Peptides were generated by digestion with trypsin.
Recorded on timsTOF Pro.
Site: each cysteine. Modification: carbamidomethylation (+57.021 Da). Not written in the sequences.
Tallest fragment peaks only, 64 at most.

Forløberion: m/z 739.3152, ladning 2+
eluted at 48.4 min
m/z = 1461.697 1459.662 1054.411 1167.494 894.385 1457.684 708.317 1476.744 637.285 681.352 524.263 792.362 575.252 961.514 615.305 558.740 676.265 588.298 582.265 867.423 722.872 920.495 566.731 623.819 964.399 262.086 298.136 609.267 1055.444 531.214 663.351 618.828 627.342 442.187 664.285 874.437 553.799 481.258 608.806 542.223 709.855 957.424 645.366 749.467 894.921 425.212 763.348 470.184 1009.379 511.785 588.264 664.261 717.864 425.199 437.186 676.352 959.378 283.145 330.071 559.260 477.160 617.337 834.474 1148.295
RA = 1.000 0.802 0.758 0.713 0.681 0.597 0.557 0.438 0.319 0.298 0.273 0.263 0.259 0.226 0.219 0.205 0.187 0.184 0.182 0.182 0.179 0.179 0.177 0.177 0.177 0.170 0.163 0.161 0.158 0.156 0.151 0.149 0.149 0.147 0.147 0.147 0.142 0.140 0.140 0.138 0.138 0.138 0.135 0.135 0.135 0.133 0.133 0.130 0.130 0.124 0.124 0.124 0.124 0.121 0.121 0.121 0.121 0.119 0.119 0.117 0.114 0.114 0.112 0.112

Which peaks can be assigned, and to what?
y3 at 425.199, y5 at 637.285, y6 at 708.317, y8 at 894.385, y9 at 1054.411, y10 at 1167.494, y10-H2O^2 at 575.252, a2 at 283.145, EAP internal at 298.136, YIC internal at 437.186

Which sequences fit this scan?
1. FYICGEAPDYDK	very high